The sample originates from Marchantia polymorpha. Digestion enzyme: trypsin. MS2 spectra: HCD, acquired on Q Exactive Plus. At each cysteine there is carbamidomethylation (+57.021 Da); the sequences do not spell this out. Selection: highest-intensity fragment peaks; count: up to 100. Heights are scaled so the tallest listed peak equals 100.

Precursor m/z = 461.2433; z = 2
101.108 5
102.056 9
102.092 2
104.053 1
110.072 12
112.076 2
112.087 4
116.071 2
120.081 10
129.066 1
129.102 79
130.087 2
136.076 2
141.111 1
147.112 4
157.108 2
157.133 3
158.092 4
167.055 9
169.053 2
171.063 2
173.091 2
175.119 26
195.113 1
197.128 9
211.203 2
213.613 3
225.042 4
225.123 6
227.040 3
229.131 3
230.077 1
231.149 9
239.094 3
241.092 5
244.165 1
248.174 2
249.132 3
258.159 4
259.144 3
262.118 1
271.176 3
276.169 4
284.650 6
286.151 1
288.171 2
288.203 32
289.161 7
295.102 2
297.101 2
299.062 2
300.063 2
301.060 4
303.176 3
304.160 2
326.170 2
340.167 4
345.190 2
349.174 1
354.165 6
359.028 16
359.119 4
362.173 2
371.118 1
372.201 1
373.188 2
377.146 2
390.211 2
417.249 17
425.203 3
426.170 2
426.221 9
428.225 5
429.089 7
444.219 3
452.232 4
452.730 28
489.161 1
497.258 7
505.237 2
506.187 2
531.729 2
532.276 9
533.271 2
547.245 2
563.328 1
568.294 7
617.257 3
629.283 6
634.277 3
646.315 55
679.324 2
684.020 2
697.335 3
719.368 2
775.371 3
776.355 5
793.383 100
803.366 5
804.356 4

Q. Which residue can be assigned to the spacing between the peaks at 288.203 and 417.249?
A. Difference 129.046, in line with glutamate (E) (residue mass 129.043).

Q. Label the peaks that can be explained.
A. y1 +R (175.119); y2 +I (288.203); y3 +E (417.249); y4 +D (532.276); y5 +N (646.315); y6 +F (793.383); b2 +KF (276.169); b3 +N (390.211); b4 +D (505.237); b5 +E (634.277); y1-18 (157.108); y1-17 (158.092); y2-17 (271.176); y5-17 (629.283); y6-18 (775.371); y6-17 (776.355); b2-18 (258.159); b2-17 (259.144); b3-18 (372.201); b3-17 (373.188); b5-17 (617.257); a1 (101.108); a2 (248.174); precursor-18^2 (452.232); precursor-17^2 (452.730); internal ND (230.077); internal FN (262.118); internal NDE (359.119); internal FND (377.146); internal FNDE (506.187); imm E (102.056); imm R-17 (112.087); imm F (120.081)

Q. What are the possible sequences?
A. KFNDEIR (prob. 99%)

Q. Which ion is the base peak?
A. m/z 793.383 is labelled y6, which refers to the last 6 residues (FNDEIR), charge 1+.

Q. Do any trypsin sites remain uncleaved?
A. 1, on the C-terminal side of K1.